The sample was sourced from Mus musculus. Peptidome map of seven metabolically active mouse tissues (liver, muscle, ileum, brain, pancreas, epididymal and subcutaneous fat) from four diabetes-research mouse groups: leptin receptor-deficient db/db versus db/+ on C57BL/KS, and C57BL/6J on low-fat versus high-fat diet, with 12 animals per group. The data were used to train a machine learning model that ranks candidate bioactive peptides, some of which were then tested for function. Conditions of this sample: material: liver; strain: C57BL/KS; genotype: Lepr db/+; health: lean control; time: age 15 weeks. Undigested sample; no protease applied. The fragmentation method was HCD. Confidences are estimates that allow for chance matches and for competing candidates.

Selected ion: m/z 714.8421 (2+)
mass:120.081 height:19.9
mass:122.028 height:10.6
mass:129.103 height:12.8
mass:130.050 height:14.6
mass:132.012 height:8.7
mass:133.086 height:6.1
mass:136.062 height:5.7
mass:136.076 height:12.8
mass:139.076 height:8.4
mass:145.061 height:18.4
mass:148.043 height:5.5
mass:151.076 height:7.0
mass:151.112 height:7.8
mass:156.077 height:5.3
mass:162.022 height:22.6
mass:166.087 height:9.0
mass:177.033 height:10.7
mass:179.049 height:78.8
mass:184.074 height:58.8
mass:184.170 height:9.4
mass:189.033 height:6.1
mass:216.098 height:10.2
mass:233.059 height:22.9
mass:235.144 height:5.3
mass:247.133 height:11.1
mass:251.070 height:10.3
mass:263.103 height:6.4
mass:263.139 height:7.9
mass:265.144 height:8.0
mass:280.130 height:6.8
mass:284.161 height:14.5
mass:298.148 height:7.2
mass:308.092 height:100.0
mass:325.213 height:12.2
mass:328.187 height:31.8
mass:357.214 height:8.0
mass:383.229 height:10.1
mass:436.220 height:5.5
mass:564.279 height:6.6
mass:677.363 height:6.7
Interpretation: SGKYQLQSQENF
Estimated confidence: strong, 90%
Modified residues: none
Elemental formula: C62H93N17O22
Calculated monoisotopic mass: 1427.6681 Da
Precursor mass error: +1.1 ppm
Cleavages seen: 6 of 11
Source protein: Fatty acid-binding protein, liver (Fabp1, P12710)
Fragment matches:
mass:120.081 height:19.9 ion:imm F
mass:122.028 height:10.6 ion:?
mass:129.103 height:12.8 ion:?
mass:130.050 height:14.6 ion:?
mass:132.012 height:8.7 ion:?
mass:133.086 height:6.1 ion:?
mass:136.062 height:5.7 ion:?
mass:136.076 height:12.8 ion:imm Y
mass:139.076 height:8.4 ion:?
mass:145.061 height:18.4 ion:b2
mass:148.043 height:5.5 ion:?
mass:151.076 height:7.0 ion:?
mass:151.112 height:7.8 ion:?
mass:156.077 height:5.3 ion:?
mass:162.022 height:22.6 ion:?
mass:166.087 height:9.0 ion:y1
mass:177.033 height:10.7 ion:?
mass:179.049 height:78.8 ion:?
mass:184.074 height:58.8 ion:?
mass:184.170 height:9.4 ion:?
mass:189.033 height:6.1 ion:?
mass:216.098 height:10.2 ion:?
mass:233.059 height:22.9 ion:?
mass:235.144 height:5.3 ion:?
mass:247.133 height:11.1 ion:?
mass:251.070 height:10.3 ion:?
mass:263.103 height:6.4 ion:y2-NH3
mass:263.139 height:7.9 ion:?
mass:265.144 height:8.0 ion:?
mass:280.130 height:6.8 ion:y2
mass:284.161 height:14.5 ion:?
mass:298.148 height:7.2 ion:?
mass:308.092 height:100.0 ion:?
mass:325.213 height:12.2 ion:?
mass:328.187 height:31.8 ion:?
mass:357.214 height:8.0 ion:?
mass:383.229 height:10.1 ion:?
mass:436.220 height:5.5 ion:b4
mass:564.279 height:6.6 ion:b5
mass:677.363 height:6.7 ion:b6